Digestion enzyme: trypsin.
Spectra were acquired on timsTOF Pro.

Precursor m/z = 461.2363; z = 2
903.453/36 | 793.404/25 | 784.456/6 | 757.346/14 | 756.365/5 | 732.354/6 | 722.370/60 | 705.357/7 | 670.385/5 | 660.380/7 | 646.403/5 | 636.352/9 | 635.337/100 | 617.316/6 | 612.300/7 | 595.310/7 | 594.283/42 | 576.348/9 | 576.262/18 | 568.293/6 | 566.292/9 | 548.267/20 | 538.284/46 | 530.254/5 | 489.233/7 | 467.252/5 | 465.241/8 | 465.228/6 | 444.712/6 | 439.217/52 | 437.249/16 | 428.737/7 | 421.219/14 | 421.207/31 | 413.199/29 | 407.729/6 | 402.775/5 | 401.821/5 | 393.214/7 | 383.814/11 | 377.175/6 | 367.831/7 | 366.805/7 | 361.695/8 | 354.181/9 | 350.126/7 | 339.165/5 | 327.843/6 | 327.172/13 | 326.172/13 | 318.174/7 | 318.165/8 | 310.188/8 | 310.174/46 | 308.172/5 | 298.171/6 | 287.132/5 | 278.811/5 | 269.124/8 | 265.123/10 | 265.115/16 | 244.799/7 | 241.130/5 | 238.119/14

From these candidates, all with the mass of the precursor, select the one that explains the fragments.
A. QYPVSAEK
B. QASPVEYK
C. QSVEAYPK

B: QASPVEYK. Matching b and y ions: 1 for A, 9 for B and 1 for C.

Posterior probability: 0.99
Fragment assignments: b3-H2O at 269.12; b3 at 287.13; y2 at 310.17; y5++ at 318.17; int(PVE) at 326.17; int(SPVE) at 413.20; y3-H2O at 421.21; y3 at 439.22; b5-H2O at 465.24; int(PVEY) at 489.23; y4 at 538.28; b6-H2O at 594.28; b6 at 612.30; y5 at 635.34; y6 at 722.37; b7-H2O at 757.35; y7 at 793.40